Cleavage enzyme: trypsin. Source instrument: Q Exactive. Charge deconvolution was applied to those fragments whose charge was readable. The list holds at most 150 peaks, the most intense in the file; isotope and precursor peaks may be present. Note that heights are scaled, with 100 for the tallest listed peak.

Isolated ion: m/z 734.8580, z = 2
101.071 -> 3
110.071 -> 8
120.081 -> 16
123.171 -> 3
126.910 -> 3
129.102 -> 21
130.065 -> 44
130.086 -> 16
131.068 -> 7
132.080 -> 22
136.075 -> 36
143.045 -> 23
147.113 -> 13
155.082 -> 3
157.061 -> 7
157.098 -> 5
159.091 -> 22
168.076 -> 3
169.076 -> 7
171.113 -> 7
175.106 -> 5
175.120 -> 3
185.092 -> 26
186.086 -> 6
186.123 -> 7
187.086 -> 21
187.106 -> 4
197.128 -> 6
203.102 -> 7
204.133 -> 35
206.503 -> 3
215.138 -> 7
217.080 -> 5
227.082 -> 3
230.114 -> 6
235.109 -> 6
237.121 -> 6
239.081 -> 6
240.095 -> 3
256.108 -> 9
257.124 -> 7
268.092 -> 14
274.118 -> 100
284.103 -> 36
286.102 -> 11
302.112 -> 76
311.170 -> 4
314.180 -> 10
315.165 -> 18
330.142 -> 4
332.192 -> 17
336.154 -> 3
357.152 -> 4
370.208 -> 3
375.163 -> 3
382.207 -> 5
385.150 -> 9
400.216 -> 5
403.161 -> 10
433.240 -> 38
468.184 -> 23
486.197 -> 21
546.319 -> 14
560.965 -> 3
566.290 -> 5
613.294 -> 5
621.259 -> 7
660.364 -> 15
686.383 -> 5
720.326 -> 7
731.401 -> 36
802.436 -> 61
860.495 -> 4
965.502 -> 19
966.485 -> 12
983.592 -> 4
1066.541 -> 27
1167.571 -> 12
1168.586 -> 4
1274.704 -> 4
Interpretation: DWTTYAANLTQGK (0.99)
Modified residues: none | Calculated mass: 1467.6994 Da | Share of listed intensity explained: 68% | Bond coverage: 11 of 12 | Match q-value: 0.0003 | Measured neutral mass: 1467.701 Da | Order not fixed by the main ion series: D1-W2
Peak identities:
ion	m/z
Imm-Q	101.07
y1-H2O	129.10
y1-NH3	130.09
Imm-Y	136.08
y1	147.11
Imm-W	159.09
internal-TT-CO	175.11
internal-TT-H2O	185.09
internal-AN	186.09
y2-H2O	186.12
y2-NH3	187.11
internal-LT-H2O	197.13
internal-TT	203.10
y2	204.13
internal-LT	215.14
internal-TQ	230.11
internal-YA	235.11
internal-AAN	257.12
a2	274.12
b2-H2O	284.10
b2	302.11
y3-H2O	314.18
y3-NH3	315.17
y3	332.19
internal-TYA	336.15
internal-AANL	370.21
a3	375.16
b3-H2O	385.15
internal-ANLT	400.22
b3	403.16
y4	433.24
b4-H2O	486.20
y5	546.32
y6	660.36
y7	731.40
y8	802.44
y9	965.50
y10	1066.54